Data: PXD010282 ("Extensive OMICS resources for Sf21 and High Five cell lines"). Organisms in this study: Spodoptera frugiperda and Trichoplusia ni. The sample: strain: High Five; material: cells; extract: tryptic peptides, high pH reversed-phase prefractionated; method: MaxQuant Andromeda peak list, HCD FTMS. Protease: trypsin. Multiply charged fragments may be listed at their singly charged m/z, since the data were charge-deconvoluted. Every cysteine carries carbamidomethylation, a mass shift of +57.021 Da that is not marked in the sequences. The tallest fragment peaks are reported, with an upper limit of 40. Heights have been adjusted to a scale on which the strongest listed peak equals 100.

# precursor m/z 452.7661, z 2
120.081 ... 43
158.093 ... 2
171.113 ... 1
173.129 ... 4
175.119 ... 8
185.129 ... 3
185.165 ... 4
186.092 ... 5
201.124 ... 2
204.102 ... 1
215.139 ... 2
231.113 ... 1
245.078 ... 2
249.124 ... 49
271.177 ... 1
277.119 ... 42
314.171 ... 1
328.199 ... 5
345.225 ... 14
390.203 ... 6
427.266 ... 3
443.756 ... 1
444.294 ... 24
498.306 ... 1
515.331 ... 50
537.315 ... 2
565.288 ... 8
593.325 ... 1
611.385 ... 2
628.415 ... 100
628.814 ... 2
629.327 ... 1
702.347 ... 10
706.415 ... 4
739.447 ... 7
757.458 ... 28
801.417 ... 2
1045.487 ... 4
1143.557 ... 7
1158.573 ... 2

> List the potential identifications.
FELAVGLR (99%)

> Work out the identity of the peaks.
120.081 → immonium F
158.093 → y1-NH3
171.113 → internal AV
175.119 → y1
185.129 → internal LA
249.124 → a2
271.177 → y2-NH3
277.119 → b2
314.171 → internal ELA
328.199 → y3-NH3
345.225 → y3
390.203 → b3
427.266 → y4-NH3
444.294 → y4
498.306 → y5-NH3
515.331 → y5
611.385 → y6-NH3
628.415 → y6
739.447 → y7-H2O
757.458 → y7

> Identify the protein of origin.
Large ribosomal subunit protein eL36 (LOC118273991, Q962S8, Spodoptera frugiperda), residues 5 to 12; number of other genes with the same peptide: 1.